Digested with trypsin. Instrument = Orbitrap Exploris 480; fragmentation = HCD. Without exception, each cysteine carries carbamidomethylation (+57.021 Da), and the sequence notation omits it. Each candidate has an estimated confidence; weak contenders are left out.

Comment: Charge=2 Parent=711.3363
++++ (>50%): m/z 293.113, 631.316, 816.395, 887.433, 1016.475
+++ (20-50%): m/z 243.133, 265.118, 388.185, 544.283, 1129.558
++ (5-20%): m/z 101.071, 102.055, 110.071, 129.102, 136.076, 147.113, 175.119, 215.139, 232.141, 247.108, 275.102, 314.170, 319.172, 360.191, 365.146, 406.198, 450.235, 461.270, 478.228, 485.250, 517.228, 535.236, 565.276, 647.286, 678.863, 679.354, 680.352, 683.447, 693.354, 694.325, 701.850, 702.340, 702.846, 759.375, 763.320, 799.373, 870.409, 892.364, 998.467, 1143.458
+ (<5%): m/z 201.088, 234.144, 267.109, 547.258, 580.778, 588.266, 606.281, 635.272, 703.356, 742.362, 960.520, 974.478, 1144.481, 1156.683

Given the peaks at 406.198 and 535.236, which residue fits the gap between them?
Gap 129.038: glutamate (E), residue mass 129.043.

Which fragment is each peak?
  175.12 y1 +R
  232.14 y2 +G
  319.17 y3 +S
  544.28 y5 +PQ
  631.32 y6 +S
  759.38 y7 +Q
  816.40 y8 +G
  887.43 y9 +A
  1016.48 y10 +E
  1129.56 y11 +L
  293.11 b2 +EY
  406.20 b3 +L
  535.24 b4 +E
  606.28 b5 +A
  799.37 y8-NH3
  870.41 y9-NH3
  998.47 y10-H2O
  275.10 b2-H2O
  388.19 b3-H2O
  517.23 b4-H2O
  588.27 b5-H2O
  102.06 a1
  265.12 a2
  201.09 EA internal
  215.14 LE-CO internal
  243.13 LE internal
  314.17 LEA internal
  101.07 Q immonium
  136.08 Y immonium

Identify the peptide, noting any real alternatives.
1. EYLEAGQSPQSGR (prob. 99%)